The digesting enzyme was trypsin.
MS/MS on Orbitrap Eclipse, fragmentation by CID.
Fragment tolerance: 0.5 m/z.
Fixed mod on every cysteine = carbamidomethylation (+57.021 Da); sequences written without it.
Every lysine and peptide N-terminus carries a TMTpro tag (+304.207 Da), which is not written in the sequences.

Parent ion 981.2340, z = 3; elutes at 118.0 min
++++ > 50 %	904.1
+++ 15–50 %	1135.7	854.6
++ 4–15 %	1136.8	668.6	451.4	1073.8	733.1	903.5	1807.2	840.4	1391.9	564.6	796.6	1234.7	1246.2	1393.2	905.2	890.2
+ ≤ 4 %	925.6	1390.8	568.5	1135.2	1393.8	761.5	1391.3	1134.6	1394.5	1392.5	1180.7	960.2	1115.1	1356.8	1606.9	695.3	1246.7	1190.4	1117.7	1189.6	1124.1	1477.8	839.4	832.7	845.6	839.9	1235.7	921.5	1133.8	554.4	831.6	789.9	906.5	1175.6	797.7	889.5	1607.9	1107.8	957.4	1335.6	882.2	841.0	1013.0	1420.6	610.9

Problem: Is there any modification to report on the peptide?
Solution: Negative.

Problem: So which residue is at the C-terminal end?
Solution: Lysine, i.e. K.

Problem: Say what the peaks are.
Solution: [(904.1, "b(10)²⁺"), (1135.7, "y(7)"), (854.6, "b(9)²⁺"), (1136.8, "y(7) 13C"), (668.6, "b(6)²⁺"), (451.4, "y(1)"), (1073.8, "b(13)²⁺"), (733.1, "b(7)²⁺"), (1807.2, "b(10)"), (564.6, "y(2)"), (796.6, "y(4)"), (1234.7, "y(8)"), (925.6, "y(5)"), (568.5, "y(7)²⁺"), (761.5, "b(8)²⁺"), (1180.7, "b(15)-H2O²⁺"), (1606.9, "y(11)"), (1117.7, "y(7)-H2O"), (1124.1, "b(14)²⁺"), (1477.8, "y(10)"), (1235.7, "y(8) 13C"), (797.7, "y(4) 13C"), (1607.9, "y(11) 13C"), (1107.8, "b(4)")]

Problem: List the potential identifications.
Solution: EQIKLDEGWVPLETMIK
Conf.: 99%

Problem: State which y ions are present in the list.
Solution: y1, y2, y4, y5, y7, y8, y10 and y11.

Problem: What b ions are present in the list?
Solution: b4, b6, b7, b8, b9, b10, b13 and b14.

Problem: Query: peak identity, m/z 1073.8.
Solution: Peak at m/z 1073.8, assigned b(13)²⁺: the first 13 residues (EQIKLDEGWVPLE), charge 2+.

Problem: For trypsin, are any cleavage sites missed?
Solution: Number missed: 1, directly after K4.